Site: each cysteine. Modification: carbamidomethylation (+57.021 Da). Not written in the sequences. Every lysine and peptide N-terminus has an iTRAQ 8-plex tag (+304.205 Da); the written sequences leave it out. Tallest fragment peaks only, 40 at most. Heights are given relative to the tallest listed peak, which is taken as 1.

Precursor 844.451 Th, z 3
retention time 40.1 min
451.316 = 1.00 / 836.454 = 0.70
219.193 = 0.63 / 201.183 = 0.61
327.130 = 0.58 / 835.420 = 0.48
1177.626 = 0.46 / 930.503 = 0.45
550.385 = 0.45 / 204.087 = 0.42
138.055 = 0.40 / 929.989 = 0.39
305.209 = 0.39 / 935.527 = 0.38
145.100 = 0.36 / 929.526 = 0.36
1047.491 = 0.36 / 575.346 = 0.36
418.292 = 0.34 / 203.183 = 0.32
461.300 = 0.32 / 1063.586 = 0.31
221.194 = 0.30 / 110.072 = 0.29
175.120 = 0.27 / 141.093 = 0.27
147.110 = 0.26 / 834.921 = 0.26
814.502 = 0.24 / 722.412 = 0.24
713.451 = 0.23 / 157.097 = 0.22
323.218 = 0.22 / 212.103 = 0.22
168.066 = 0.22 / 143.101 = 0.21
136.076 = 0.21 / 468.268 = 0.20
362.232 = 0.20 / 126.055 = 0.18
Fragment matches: immonium Y at 136.08, int(PND) at 327.13, b_1 at 362.23, y_1 at 451.32, b_2 at 461.30, y_2 at 550.39, b_3 at 575.35, y_3 at 713.45, b_4 at 722.41, y_4 at 814.50, b_5 at 836.45, y_5 at 929.53, b_6 at 935.53, b_7 at 1063.59, b_8 at 1177.63
Suggested sequence: GVNFNVQNPNDVDTYVK
Estimated probability: 99%
Modified residues: only the fixed ones
Chemical formula: C98[13C]14H175N29[15N]2O35
Explained intensity: 42%
Cleavages seen: 13 of 16
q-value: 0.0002
From protein: Coiled-coil and C2 domain-containing protein 1-like (C7M84_002652, A0A3R7MJU4)
Protein's organism: Penaeus vannamei
Neutral mass: 2530.331 Da
Order taken from the database: P9-V12

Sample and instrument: Sampled organism(s): Penaeus vannamei. Sample details: material: hepatopancreas; treatment: white spot syndrome virus infection; time: 12 h post infection. Digestion enzyme: trypsin. Which instrument? Q Exactive HF.